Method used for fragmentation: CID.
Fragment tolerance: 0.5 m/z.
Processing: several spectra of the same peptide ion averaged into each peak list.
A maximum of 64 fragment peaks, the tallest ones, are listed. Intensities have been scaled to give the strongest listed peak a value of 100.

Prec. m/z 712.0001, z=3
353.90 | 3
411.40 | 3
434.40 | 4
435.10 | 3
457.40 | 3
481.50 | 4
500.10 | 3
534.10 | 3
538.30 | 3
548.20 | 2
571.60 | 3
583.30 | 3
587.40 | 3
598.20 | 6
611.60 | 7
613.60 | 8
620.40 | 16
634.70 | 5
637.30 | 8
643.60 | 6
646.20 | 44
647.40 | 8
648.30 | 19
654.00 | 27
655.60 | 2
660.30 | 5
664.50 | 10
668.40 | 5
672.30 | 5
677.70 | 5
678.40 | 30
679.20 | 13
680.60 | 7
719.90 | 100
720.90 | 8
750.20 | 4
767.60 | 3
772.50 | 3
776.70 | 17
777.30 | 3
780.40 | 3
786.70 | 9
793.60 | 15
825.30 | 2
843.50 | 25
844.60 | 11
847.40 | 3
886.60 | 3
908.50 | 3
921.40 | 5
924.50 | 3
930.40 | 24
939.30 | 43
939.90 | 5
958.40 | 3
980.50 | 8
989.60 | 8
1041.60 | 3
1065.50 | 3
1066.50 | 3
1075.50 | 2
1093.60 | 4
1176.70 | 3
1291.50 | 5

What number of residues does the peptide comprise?
A total of 20 residues.

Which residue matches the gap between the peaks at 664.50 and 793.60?
Observed difference: 129.10. Matching residue: glutamate (E). Residue mass: 129.04.

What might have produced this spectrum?
#1 GVTPDIIM[+15.9949]PTGNEETETGEK	confident

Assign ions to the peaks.
ion	m/z
y4	434.40
y6	664.50
y7	793.60
y10	1093.60
y12²⁺	646.20
y13²⁺	719.90
y14²⁺	776.70
y17²⁺	939.30
y18²⁺	989.60
b6	583.30
b8	843.50
b10	1041.60
b15²⁺	786.70
y18-H2O²⁺	980.50
b7-H2O	678.40
b18²⁺ or y17-H2O²⁺	930.40
b8 iso1	844.60

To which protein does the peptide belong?
Tail-specific protease (prc, P23865), residues 523 to 542.

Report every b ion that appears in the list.
b6, b8, b10 and b15.

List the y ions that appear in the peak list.
y4, y6, y7, y10, y12, y13, y14, y17 and y18.